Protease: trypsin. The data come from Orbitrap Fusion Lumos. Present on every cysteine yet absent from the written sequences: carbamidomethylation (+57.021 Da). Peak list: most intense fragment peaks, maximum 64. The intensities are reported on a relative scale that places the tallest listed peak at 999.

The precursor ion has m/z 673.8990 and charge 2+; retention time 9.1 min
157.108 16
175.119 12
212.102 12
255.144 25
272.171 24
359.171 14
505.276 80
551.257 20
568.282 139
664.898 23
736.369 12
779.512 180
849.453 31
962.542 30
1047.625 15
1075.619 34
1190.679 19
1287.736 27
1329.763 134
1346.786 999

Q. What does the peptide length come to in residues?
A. Its length is 12 residues.

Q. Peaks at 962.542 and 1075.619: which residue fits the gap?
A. A difference of 113.077 is observed; it matches leucine or isoleucine (L/I), residue mass 113.084.

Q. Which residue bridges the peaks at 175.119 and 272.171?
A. The two peaks differ by 97.052; this matches proline (P), residue mass 97.053.

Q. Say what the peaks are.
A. y1 = 175.119, y2 = 272.171, y7 = 779.512, y11 = 1190.679, b5 = 568.282, b7 = 736.369, b8 = 849.453, b9 = 962.542, b10 = 1075.619, y1-H2O = 157.108, y2-NH3 = 255.144, b5-NH3 = 551.257, a10 = 1047.625, precursor-H2O^2 = 664.898, precursor = 1346.786

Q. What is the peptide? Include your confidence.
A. RPQADPALLIPR (prob. 0.99)

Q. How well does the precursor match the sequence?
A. By calculation the m/z is 673.8988, which means an error of +0.3 ppm.

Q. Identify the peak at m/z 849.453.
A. The identity of the m/z 849.453 peak is b8: the first 8 residues (RPQADPAL), charge 1+.

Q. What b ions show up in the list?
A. b5, b7, b8, b9 and b10.

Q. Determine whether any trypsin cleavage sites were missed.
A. There are none.